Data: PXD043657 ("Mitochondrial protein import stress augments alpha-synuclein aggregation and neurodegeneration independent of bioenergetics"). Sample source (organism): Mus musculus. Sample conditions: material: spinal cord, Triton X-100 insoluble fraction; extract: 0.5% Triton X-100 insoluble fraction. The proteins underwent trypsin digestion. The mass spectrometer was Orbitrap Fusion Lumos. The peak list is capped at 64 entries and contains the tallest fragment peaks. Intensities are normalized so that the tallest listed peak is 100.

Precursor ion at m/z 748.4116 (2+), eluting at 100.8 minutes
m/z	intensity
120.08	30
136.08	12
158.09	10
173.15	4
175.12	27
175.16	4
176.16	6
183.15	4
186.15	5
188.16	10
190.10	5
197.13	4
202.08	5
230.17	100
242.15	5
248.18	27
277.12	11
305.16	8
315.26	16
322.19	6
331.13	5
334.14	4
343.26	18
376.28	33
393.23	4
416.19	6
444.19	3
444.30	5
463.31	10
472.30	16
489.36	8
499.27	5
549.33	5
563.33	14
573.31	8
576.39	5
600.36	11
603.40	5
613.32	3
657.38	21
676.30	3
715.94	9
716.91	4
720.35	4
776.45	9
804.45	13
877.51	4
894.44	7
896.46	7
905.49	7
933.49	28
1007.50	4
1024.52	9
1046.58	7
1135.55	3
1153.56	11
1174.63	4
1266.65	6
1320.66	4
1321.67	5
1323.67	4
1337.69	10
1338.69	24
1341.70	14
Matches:
  (tmt)-LEQGFELQFR 99%
Theoretical neutral mass: 1494.8034 Da
Precursor error: +3.5 ppm
Intensity explained: 57%
Bond coverage: 9 of 9
Species: Mus musculus
Neutral mass: 1494.809 Da
Residues the ladder does not order: none
Peak labels:
175.12  y1+
322.19  y2+
563.33  y4+
896.46  y7+
1024.52  y8+
1153.56  y9+
343.26  b1+
472.30  b2+
600.36  b3+
657.38  b4+
804.45  b5+
933.49  b6+
1046.58  b7+
1174.63  b8+
158.09  y1-NH3+
305.16  y2-NH3+
1007.50  y8-NH3+
1135.55  y9-H2O+
315.26  a1+
444.30  a2+
776.45  a5+
905.49  a6+
334.14  internal GFE
120.08  immonium F
230.17  tag ion